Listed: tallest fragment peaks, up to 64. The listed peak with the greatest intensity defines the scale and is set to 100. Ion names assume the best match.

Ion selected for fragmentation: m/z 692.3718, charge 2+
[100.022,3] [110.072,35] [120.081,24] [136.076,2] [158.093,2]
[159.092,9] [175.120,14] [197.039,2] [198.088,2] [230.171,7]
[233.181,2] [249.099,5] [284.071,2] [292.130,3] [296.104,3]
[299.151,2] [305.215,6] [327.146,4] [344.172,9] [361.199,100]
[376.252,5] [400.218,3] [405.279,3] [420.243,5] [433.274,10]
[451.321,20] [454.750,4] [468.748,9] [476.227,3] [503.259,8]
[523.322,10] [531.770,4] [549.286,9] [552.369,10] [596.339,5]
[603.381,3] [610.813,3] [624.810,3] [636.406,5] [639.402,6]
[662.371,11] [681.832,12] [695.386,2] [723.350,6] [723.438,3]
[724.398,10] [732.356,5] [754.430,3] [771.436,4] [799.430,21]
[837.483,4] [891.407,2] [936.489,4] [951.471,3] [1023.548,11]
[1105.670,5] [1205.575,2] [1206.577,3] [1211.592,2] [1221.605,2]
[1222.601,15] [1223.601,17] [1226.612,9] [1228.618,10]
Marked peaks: 136.076 (Y immonium); 158.093 (y1-NH3+); 159.092 (W immonium); 175.120 (y1+); 305.215 (intact tag); 344.172 (y2-NH3+); 361.199 (y2+); 405.279 (a1+); 433.274 (b1+); 476.227 (y3+); 596.339 (b2+); 724.398 (b3+); 837.483 (b4+); 951.471 (y7+); 1023.548 (b6+)
Proposed sequence: (+304.21)-QYQLADWR
Reliability: 99%
Monoisotopic mass: 1382.7267 Da; Precursor error: +1.7 ppm; Intensity explained: 36%; Bond coverage: 7 of 7; Source protein: Exosome complex component 10 (Exosc10, P56960); Residues: 418-425; Observed mass: 1382.729 Da; Order not fixed by the main ion series: none

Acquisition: The analysed material came from Mus musculus. Proteolytic enzyme: trypsin. MS instrument: Orbitrap Exploris 480 | fragmentation: HCD.